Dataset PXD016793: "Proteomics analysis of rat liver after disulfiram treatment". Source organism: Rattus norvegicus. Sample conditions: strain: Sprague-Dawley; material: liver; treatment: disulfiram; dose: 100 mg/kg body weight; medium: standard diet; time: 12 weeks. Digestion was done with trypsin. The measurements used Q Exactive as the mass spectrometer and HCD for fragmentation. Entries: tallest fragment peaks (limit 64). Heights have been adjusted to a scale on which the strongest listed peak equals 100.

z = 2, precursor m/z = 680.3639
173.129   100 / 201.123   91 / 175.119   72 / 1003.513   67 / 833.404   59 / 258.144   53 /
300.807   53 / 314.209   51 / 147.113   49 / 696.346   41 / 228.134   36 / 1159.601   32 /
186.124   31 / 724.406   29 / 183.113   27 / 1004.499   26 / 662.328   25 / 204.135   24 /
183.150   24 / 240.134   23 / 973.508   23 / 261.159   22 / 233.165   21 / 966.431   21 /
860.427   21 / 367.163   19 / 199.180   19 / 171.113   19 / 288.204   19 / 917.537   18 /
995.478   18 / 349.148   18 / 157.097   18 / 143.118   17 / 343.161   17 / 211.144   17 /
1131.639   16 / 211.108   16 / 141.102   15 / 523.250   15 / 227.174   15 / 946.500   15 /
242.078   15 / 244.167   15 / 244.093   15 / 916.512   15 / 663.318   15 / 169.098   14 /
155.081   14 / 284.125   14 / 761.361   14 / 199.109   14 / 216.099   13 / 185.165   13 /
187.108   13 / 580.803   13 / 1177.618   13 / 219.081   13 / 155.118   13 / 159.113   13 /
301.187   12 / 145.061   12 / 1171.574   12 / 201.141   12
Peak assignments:
mz,ion
175.119,y1
288.204,y2
696.346,y5
833.404,y6
946.500,y7
1003.513,y8
1159.601,y10
201.123,b2
258.144,b3
183.113,b2-H2O
240.134,b3-H2O
173.129,a2
Rank 1: SLGVGLHTFC(cam)IR (confidence 0.99)
Elemental formula: C60H98N18O16S
Intensity explained: 37%
Bonds covered: 8 of 11
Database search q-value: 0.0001
Species: Rattus norvegicus
Neutral mass: 1358.713 Da